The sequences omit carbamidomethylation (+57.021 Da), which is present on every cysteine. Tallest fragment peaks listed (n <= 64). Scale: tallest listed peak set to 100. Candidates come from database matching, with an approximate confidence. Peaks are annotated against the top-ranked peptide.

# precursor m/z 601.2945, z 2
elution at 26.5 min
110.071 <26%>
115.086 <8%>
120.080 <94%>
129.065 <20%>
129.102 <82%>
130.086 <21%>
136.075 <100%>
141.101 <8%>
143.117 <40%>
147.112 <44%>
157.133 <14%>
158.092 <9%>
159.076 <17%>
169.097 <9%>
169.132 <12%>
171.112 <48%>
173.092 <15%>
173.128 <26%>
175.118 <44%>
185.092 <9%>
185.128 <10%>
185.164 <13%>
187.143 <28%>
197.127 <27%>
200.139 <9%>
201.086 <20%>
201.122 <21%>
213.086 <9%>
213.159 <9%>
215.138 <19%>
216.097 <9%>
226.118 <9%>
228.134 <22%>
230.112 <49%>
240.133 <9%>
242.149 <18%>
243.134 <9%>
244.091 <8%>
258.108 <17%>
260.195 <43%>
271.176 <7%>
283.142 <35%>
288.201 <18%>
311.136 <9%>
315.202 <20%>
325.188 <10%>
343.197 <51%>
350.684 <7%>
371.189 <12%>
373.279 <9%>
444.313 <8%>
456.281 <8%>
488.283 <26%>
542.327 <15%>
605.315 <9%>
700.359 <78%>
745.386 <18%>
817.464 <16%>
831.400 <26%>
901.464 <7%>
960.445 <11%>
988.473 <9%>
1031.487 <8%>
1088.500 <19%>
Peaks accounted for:
ion	m/z
y1 +R	175.118
y2 +I	288.201
y4 +AE	488.283
y6 +PD	700.359
y6^2+	350.684
y7 +M	831.400
y8 +E	960.445
y9 +A	1031.487
y10 +G	1088.500
b2 +LG	171.112
b3 +A	242.149
b4 +E	371.189
y1-NH3	158.092
y2-NH3	271.176
a2	143.117
a4	343.197
internal-GAE	258.108
Proposed peptide: LGAEMPDAEIR (confidence 99%)
Elemental formula: C50H84N14O18S
Theoretical neutral mass: 1200.5809 Da
Precursor mass error: -5.3 ppm
Cleavages seen: 8 of 10
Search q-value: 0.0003
Precursor neutral mass: 1200.574 Da

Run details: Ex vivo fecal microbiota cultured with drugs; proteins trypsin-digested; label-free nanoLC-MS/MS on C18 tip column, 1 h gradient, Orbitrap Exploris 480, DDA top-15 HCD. Recorded for this sample: organism: human gut metagenome; material: feces (ex vivo cultured gut microbiota). Digestion enzyme: trypsin. The instrument was Orbitrap Exploris 480, and the fragmentation method was HCD.